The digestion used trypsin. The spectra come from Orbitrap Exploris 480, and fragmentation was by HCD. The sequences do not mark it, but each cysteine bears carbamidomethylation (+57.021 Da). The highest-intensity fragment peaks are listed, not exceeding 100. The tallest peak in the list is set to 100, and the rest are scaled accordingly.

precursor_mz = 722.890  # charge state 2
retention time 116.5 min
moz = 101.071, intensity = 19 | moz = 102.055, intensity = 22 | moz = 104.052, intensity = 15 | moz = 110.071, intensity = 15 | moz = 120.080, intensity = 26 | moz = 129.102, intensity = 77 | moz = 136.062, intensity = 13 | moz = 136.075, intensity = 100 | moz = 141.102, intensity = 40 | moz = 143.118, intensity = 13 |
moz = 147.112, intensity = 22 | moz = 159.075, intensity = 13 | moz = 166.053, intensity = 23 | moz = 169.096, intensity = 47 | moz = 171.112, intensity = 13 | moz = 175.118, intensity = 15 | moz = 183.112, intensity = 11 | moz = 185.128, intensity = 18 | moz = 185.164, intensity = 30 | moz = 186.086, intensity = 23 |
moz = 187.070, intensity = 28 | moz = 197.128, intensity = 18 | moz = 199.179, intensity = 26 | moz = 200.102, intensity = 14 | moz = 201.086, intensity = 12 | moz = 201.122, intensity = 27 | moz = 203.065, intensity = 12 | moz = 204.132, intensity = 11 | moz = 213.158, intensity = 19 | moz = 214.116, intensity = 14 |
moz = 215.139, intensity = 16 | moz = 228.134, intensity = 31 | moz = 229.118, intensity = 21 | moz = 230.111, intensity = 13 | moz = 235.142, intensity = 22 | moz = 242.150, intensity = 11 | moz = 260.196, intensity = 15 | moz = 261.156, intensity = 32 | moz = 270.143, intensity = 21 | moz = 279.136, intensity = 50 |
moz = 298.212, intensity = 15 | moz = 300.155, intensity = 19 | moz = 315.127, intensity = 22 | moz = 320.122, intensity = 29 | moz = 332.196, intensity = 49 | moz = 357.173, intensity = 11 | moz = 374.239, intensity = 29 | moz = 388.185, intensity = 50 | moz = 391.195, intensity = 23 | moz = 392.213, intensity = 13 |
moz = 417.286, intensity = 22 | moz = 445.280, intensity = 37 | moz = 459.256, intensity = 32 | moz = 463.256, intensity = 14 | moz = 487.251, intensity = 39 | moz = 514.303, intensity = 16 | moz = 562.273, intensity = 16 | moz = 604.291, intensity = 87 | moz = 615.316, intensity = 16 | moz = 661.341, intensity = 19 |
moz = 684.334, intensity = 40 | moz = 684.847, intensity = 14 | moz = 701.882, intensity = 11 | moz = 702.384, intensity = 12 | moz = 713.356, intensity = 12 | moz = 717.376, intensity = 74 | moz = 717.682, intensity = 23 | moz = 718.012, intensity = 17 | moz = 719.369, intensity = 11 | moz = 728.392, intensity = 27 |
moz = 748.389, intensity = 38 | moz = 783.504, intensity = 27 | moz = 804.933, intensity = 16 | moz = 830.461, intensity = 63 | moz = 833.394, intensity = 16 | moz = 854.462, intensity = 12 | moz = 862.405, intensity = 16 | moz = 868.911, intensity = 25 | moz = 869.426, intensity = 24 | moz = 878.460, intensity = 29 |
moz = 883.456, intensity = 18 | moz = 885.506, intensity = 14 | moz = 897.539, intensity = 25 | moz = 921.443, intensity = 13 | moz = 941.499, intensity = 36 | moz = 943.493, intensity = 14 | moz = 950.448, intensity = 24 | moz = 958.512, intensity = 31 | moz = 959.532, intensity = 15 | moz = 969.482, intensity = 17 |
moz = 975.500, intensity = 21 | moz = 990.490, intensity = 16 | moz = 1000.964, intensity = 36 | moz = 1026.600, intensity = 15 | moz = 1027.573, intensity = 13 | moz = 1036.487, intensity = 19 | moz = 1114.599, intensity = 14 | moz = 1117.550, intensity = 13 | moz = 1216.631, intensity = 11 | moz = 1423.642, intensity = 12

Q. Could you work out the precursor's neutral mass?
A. The calculation (m/z − 1.00728) × 2 returns 1443.765 Da.

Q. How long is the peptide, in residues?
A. Peptide length = 13 residues.

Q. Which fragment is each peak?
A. [(147.112, "y1"), (204.132, "y2"), (261.156, "y3"), (374.239, "y4"), (604.291, "y6"), (717.376, "y7"), (830.461, "y8"), (958.512, "y9"), (388.185, "b3"), (487.251, "b4"), (615.316, "b5"), (728.392, "b6"), (129.102, "y1-H2O"), (941.499, "y9-NH3"), (197.128, "a2"), (459.256, "a4"), (228.134, "int LGG"), (391.195, "int YVQ"), (101.071, "immonium Q"), (136.075, "immonium Y")]

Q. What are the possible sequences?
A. [-17.0265]-QIYVQLIDDLGGK
Confidence: 0.99